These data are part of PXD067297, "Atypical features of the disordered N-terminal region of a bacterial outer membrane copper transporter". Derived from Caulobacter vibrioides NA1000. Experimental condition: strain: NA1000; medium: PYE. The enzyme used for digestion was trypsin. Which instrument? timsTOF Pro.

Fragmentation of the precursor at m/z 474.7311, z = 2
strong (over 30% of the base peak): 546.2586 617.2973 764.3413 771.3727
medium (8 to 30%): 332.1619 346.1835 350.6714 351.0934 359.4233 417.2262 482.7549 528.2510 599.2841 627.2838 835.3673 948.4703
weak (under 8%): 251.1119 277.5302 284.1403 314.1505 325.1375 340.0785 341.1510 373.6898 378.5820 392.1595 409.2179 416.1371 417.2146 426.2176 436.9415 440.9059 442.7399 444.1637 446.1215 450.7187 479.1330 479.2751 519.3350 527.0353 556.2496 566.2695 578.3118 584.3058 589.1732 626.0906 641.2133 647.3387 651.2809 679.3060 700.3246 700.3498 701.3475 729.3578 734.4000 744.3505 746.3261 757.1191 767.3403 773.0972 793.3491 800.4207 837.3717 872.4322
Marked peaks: y6 = 617.2973, y8-CH4SO = 771.3727, y5 = 546.2586, y7 = 764.3413, y8 = 835.3673, y3 = 346.1835, y4 = 417.2262, y6-H2O = 599.2841, b3 = 332.1619, y5-H2O = 528.2510, b3-H2O = 314.1505, y7-H2O = 746.3261
Top candidate: LAM[+15.9949]AEAGNR
Match confidence: secure
Elemental formula: C37H65N13O14S
Precursor error: -1.9 ppm
Matched intensity: 52%
Backbone bonds with an ion: 6 of 8
Protein match: 3-oxoacyl-[acyl-carrier-protein] synthase 1 (CCNA_03835, A0A0H3CCM3)
Precursor neutral mass: 947.448 Da
Order not shown by the fragments: G7-R9